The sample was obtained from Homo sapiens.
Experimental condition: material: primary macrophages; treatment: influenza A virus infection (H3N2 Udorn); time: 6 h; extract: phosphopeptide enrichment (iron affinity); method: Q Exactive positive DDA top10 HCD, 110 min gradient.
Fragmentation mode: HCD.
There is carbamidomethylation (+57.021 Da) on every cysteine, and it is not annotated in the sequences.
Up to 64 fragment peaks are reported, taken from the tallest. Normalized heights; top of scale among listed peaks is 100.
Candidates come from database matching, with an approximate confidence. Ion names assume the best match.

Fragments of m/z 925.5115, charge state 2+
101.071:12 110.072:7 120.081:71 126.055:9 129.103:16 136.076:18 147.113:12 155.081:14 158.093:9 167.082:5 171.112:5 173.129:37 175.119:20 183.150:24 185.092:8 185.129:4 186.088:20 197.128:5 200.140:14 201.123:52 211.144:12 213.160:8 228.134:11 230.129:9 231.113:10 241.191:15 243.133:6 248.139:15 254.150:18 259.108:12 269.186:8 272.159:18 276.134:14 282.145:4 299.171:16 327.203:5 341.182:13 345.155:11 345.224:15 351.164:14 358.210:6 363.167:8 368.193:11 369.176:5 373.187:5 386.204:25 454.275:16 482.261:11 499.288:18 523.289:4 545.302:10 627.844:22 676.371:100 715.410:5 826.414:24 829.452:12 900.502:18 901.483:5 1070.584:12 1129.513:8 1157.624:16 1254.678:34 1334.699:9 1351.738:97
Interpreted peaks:
* 676.371 = y14^2
* 1351.738 = y14
* 201.123 = b2
* 173.129 = a2
* 1254.678 = y13
* 386.204 = b4
* 183.150 = internal LP-CO
* 627.844 = y13^2
* 186.088 = internal AN
* 175.119 = y1
* 499.288 = b5
* 900.502 = y9
* 272.159 = b3
* 254.150 = b3-H2O
* 299.171 = internal LAN
* 1157.624 = y12
* 345.224 = y3
* 200.140 = internal NL-CO
* 211.144 = internal LP
* 1070.584 = y11
* 829.452 = y8
* 228.134 = internal NL
* 482.261 = b5-NH3
* 368.193 = b4-H2O
* 545.302 = y5
* 1334.699 = y14-NH3
* 158.093 = y1-NH3
* 185.092 = internal PS
* 358.210 = a4
* 715.410 = y7
* 369.176 = b4-NH3
* 171.112 = internal GL
* 167.082 = internal PS-H2O
* 523.289 = internal PPSGLA
* 282.145 = internal PPS
* 185.129 = internal LA
Top hit: SLANLPPSGLANAVAEGIR, 99%
Error: +1.5 ppm | Share of listed intensity explained: 66% | Bonds covered: 13 of 18 | Protein match: Hepatitis A virus cellular receptor 2 (HAVCR2, Q8TDQ0) | Residues: 241-259 | Taxon: Homo sapiens | Neutral mass: 1849.008 Da